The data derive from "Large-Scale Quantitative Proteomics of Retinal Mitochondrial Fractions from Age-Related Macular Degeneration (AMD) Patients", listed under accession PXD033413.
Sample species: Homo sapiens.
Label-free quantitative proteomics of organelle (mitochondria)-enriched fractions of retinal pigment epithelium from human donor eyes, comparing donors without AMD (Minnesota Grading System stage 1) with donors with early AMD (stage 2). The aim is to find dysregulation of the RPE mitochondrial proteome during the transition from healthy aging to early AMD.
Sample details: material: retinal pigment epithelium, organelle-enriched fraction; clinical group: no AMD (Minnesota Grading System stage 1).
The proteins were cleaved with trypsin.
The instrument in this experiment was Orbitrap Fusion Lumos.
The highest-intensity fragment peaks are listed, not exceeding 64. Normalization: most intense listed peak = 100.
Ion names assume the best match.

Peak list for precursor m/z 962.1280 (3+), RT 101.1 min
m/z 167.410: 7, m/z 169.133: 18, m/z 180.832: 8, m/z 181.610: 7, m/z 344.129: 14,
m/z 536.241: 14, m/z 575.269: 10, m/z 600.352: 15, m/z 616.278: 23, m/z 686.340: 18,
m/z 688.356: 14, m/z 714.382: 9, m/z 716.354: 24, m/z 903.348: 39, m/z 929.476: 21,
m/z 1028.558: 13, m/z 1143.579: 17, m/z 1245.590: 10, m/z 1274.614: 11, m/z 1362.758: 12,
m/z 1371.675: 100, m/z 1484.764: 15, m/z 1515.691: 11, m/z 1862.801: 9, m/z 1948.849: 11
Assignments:
PMD internal	344.13
y6	600.35
y13 2+	686.34
y7	714.38
b7	903.35
y9	929.48
y10	1028.56
y11	1143.58
y12	1274.61
y13	1371.68
y14	1484.76
Hits:
1. C[Carbamidomethyl]QTHQTM[Oxidation]PVTSILPMDVSQNPLASGR - 0.90
Chemical formula: C119H198N36O41S3; Calculated monoisotopic mass: 2883.3677 Da; Mass error: -1.9 ppm; Intensity explained: 61%; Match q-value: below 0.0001; Precursor neutral mass: 2883.362 Da; Order taken from the database: C1-M7, P8-I12, S18-Q19, P21-R26